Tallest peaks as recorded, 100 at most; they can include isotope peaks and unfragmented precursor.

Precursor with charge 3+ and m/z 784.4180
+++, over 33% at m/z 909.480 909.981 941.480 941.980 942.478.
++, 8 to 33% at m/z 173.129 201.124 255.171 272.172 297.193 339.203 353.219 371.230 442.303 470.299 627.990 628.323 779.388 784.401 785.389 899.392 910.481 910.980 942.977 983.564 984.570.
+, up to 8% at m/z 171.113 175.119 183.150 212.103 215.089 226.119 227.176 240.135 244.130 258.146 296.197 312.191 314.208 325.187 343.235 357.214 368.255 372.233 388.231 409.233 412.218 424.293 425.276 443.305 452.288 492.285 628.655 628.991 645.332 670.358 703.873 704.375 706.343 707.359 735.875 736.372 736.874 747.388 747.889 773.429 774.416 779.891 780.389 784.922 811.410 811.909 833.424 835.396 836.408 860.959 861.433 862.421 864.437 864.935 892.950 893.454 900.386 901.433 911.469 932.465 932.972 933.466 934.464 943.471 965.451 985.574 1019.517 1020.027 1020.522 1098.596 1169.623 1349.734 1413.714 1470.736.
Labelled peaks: y19++ isotope 941.980, y19++ 941.480, y19++ 2nd isotope 942.478, b19-NH3++ isotope 909.981, b19-NH3++ 909.480, y9 983.564, b4 371.230, b19-NH3++ 2nd isotope 910.481, y19++ 3rd isotope 942.977, b2 201.124, a5 442.303, a2 173.129, y9 isotope 984.570, b4-H2O 353.219, y15++ 779.388, b19-NH3++ 3rd isotope 910.980, b5 470.299, y14++ 735.875, y15++ isotope 779.891, b3 314.208, y18++ isotope 893.454, y1 175.119, y18++ 892.950, y19-H2O++ isotope 932.972, y6 645.332, internal-LG 171.113, y15-CH4SO++ 747.388, y13++ 707.359, b5-H2O 452.288, internal-PGGL 325.187, b4 isotope 372.233, internal-LL 227.176, internal-PGG 212.103, y19-H2O++ 932.465, y15++ 2nd isotope 780.389, y17++ 864.437, y7 773.429, y21++ isotope 1020.027, y14++ isotope 736.372, a4 343.235, internal-GLS 258.146, y4 388.231, y21++ 1019.517, y10 1098.596, y15-CH4SO++ isotope 747.889, a5 isotope 443.305, y17++ isotope 864.935, internal-PGGLS 412.218, internal-GLS-H2O 240.135, b3-H2O 296.197, y9++ 492.285, y21++ 2nd isotope 1020.522, y9 2nd isotope 985.574, y11 1169.623, y13 1413.714, y18-CH4SO++ 860.959, y14-CH4SO++ 703.873, y14 1470.736, y14-CH4SO++ isotope 704.375, y14++ 2nd isotope 736.874
First choice: SLLGVPGGLSGPM(+15.99)ADPIKQEAAAR (99%)
Modifications: oxidation on M13
Elemental formula: C101H171N29O33S
Theoretical neutral mass: 2350.2315 Da
Intensity explained: 76%
Cleavages seen: 16 of 23
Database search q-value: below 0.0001
Protein's organism: Ectocarpus siliculosus
Precursor neutral mass: 2350.232 Da

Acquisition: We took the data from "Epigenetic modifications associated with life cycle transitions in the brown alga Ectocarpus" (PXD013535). The material is from Ectocarpus siliculosus. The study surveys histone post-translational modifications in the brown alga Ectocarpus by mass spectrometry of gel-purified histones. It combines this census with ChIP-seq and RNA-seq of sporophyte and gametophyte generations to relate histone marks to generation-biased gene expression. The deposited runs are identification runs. Protein digestion was performed with trypsin. Data were collected with HCD fragmentation on Q Exactive HF-X.